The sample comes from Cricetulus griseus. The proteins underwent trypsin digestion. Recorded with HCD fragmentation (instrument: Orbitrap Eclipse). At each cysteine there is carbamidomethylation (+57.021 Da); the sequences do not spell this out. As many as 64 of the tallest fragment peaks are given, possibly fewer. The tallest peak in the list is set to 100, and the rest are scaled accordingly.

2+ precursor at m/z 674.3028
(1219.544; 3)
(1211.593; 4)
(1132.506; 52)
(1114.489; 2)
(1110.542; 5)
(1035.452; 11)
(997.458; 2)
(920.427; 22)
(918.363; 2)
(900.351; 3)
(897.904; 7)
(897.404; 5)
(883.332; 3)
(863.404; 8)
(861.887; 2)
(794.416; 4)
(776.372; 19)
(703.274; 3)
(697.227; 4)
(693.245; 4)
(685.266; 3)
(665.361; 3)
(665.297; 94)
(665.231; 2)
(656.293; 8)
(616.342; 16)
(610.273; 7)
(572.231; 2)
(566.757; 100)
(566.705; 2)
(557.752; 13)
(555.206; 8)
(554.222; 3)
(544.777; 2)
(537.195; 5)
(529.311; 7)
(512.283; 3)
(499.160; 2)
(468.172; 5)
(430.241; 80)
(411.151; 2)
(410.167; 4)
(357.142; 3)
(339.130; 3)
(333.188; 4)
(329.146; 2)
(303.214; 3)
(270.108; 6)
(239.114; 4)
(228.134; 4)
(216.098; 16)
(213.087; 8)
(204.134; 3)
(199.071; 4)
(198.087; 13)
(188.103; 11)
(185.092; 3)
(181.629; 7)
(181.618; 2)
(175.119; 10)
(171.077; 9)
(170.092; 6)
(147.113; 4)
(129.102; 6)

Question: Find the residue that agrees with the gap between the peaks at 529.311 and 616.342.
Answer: They sit 87.031 apart, and that matches serine (S) (residue mass 87.032).

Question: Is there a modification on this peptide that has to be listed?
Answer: Nope.

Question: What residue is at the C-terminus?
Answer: Arginine, written R.

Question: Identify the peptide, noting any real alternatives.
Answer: QSPDGSCSVPSAR - 99%

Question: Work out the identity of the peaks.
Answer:
y1	175.119
int. SP	185.092
a2	188.103
b2-H2O	198.087
b2-NH3	199.071
int. PD	213.087
b2	216.098
int. PDG	270.108
y3	333.188
int. SPDG	357.142
b4-H2O	410.167
b4-NH3	411.151
y4	430.241
b5-NH3	468.172
y5-NH3	512.283
y5	529.311
b6-H2O	554.222
b6-NH3	555.206
y11-H2O 2+	557.752
y11 2+	566.757
b6	572.231
y12 2+	610.273
y6	616.342
p-H2O 2+	665.297
y7	776.372
y8	863.404
b9-H2O	900.351
b9	918.363
y9	920.427
y10	1035.452
y11-H2O	1114.489
y11	1132.506
y12	1219.544

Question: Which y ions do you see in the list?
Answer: y1, y3, y4, y5, y6, y7, y8, y9, y10, y11 and y12.